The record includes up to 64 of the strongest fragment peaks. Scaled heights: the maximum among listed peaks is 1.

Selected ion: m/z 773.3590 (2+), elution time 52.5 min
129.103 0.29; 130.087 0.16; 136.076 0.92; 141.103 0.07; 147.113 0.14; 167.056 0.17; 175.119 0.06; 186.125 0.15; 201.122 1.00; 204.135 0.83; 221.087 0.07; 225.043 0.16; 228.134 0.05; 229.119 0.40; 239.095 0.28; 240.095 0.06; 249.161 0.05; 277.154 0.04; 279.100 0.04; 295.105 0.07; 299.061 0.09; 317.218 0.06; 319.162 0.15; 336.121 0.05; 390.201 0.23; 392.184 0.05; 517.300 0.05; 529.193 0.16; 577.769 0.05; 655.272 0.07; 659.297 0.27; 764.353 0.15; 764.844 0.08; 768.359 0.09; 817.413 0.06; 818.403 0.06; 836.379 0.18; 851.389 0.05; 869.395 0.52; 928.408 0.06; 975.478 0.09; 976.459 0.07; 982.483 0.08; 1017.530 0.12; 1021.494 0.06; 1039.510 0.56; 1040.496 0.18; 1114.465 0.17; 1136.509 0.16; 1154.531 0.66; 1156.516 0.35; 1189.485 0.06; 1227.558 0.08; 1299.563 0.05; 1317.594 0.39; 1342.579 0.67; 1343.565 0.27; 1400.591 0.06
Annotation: 147.113 y1, 204.135 y2, 319.162 y3, 390.201 y4, 655.272 y6, 768.359 y7, 869.395 y8, 982.483 y9, 1039.510 y10, 1154.531 y11, 577.769 y11++, 1317.594 y12, 659.297 y12++, 229.119 b2, 392.184 b3, 1156.516 b10, 1227.558 b11, 1342.579 b12, 129.103 y1-H2O, 130.087 y1-NH3, 186.125 y2-H2O, 851.389 y8-H2O, 1021.494 y10-H2O, 1136.509 y11-H2O, 201.122 a2, 764.353 prec-H2O++, 764.844 prec-NH3++, 249.161 LY-CO internal, 277.154 LY internal, 279.100 YD internal, 336.121 YDG internal, 136.076 Y immonium
Plausible peptides:
* DLYDGLTIQDADGK with a sodium ion in place of a proton (+21.982 Da); the site is not settled (good)
Protein: Oligopeptide ABC transporter, periplasmic oligopeptide-binding protein (BruAb2_0684, Q577U3); Protein's organism: Brucella abortus; Measured neutral mass: 1544.703 Da

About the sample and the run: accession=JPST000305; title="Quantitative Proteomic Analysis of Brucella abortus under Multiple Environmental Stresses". Source organism: Brucella abortus. Conditions of this sample: strain: 104-M; material: cells. Protein cleavage by trypsin. The instrument used was Q Exactive.